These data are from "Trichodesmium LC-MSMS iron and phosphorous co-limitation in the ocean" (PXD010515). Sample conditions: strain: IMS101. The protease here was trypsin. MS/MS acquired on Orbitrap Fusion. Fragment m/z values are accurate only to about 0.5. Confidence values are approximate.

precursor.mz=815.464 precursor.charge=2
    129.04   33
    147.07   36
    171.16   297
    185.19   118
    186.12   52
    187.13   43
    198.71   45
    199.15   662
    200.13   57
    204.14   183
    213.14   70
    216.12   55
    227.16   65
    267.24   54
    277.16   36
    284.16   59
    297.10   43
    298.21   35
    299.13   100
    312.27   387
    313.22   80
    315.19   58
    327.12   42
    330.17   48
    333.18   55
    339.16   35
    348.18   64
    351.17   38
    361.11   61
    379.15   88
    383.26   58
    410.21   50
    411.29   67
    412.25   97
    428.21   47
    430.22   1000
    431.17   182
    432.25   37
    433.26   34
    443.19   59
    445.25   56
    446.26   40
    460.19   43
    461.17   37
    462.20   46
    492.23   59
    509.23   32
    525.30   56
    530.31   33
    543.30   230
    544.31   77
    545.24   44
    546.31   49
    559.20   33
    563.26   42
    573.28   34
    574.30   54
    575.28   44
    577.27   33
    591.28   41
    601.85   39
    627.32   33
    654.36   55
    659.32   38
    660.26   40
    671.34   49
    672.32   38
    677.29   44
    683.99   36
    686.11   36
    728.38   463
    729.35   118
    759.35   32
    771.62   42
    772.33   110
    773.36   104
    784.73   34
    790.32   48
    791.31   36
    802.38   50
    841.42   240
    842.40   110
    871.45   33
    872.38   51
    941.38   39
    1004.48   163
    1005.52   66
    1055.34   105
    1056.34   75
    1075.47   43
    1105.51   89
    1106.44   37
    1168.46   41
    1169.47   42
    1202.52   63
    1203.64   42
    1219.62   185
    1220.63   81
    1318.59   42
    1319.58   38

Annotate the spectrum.
147.07: y(1)
204.14: y(2)
333.18: y(3)
430.22: y(4)
543.30: y(5)
671.34: y(6)
728.38: y(7)
841.42: y(8)
1004.48: y(9)
1105.51: y(10)
1219.62: y(11)
1318.59: y(12)
199.15: b(2)
312.27: b(3)
411.29: b(4)
129.04: y(1)-H2O
315.19: y(3)-H2O
654.36: y(6)-NH3
772.33: b(7)-NH3
171.16: a(2)
284.16: a(3)
383.26: a(4)
412.25: y(4)-H2O or y(8)-H2O(2+)
431.17: y(4) isotope
544.31: y(5) isotope
729.35: y(7) isotope
842.40: y(8) isotope
1005.52: y(9) isotope
1106.44: y(10) isotope
1220.63: y(11) isotope
1319.58: y(12) isotope

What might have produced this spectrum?
  VVLVNTYIGQLPEGK	99%

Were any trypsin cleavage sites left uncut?
Zero.